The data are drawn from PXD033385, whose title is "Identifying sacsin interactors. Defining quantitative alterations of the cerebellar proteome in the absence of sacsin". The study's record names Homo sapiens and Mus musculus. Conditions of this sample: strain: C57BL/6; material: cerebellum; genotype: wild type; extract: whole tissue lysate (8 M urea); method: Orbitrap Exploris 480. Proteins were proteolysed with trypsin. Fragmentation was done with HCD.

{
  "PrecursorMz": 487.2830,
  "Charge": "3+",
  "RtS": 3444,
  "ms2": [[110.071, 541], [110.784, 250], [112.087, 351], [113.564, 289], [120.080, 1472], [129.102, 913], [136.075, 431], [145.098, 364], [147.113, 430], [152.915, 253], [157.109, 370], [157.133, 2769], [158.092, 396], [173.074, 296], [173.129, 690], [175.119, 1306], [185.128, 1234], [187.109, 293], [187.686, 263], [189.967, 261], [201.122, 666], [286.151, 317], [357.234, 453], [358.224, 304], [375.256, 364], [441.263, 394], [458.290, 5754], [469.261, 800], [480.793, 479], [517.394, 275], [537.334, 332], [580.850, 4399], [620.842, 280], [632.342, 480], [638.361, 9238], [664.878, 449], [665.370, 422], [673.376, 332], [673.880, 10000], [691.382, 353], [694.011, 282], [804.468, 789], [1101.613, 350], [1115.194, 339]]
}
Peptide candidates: {"LADSLRLQQLFR": "almost certain, 99%"}
Elemental formula: C65H110N20O18 | Error: -2.4 ppm | Explained intensity: 70% | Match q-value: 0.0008 | Measured neutral mass: 1458.827 Da | Stretches of unproven order: Q8-F11
Peaks accounted for: 175.12: y1, 691.38: y5, 804.47: y6, 480.79: y7++, 537.33: y8++, 580.85: y9++, 638.36: y10++, 673.88: y11++, 185.13: b2, 157.11: y1-H2O, 158.09: y1-NH3, 664.88: y11-H2O++, 665.37: y11-NH3++, 157.13: a2, 173.13: int SL-CO, 201.12: int SL, 112.09: imm. R-NH3, 120.08: imm. F